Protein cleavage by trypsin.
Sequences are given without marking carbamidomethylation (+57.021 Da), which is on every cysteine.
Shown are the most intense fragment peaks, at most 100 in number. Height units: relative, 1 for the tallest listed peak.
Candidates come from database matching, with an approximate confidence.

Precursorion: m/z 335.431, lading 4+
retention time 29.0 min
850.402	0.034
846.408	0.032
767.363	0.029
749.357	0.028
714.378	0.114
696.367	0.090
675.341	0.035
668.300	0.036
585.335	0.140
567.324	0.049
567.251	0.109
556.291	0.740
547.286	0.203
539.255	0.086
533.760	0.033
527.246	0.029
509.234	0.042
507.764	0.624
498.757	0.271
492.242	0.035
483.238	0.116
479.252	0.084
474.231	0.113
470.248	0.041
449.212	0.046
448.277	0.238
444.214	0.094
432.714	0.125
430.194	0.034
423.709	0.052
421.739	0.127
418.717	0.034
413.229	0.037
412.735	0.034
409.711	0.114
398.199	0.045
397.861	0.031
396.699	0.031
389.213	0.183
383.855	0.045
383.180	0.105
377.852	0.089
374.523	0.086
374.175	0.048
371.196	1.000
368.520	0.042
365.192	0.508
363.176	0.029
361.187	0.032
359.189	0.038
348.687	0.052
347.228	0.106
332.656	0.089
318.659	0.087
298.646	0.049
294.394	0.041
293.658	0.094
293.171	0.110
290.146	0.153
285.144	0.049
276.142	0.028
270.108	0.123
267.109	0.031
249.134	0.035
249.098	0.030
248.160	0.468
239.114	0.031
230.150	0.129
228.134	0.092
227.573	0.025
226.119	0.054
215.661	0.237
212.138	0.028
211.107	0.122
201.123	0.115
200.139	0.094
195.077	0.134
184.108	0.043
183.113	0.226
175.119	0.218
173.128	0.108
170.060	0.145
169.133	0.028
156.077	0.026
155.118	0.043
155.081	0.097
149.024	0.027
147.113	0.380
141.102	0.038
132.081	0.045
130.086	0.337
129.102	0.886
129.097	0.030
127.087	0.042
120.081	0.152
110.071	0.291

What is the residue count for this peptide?
12 residues in total.

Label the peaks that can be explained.
y1 (147.113) | y2 (248.160) | y3 (347.228) | y4 (448.277) | y5 (585.335) | y5 2+ (293.171) | y6 (714.378) | y7 2+ (421.739) | y8 2+ (479.252) | y9 2+ (507.764) | y10 2+ (556.291) | y10 3+ (371.196) | b2 (228.134) | b11 3+ (398.199) | y1-H2O (129.102) | y1-NH3 (130.086) | y2-H2O (230.150) | y5-H2O (567.324) | y6-H2O (696.367) | y6-H2O 2+ (348.687) | y7-H2O 2+ (412.735) | y7-NH3 2+ (413.229) | y8-H2O 2+ (470.248) | y9-H2O 2+ (498.757) | y10-H2O 2+ (547.286) | b2-NH3 (211.107) | a2 (200.139) | internal-PG-CO (127.087) | internal-PG (155.081) | internal-TV-CO (173.128) | internal-TV-H2O (183.113) | internal-TV (201.123) | internal-HT (239.114) | internal-EH-H2O (249.098) | internal-EH (267.109) | internal-PGD (270.108) | internal-GDKE (430.194) | internal-PGDKE (527.246) | immonium H (110.071)

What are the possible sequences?
INPGDKEHTVTK
Probability: 99%
Next best: none close

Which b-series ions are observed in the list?
b2 and b11.

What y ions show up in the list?
y1, y2, y3, y4, y5, y6, y7, y8, y9 and y10.

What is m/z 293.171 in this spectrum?
Assignment for m/z 293.171: y5 2+, i.e. the last 5 residues (HTVTK), charge 2+.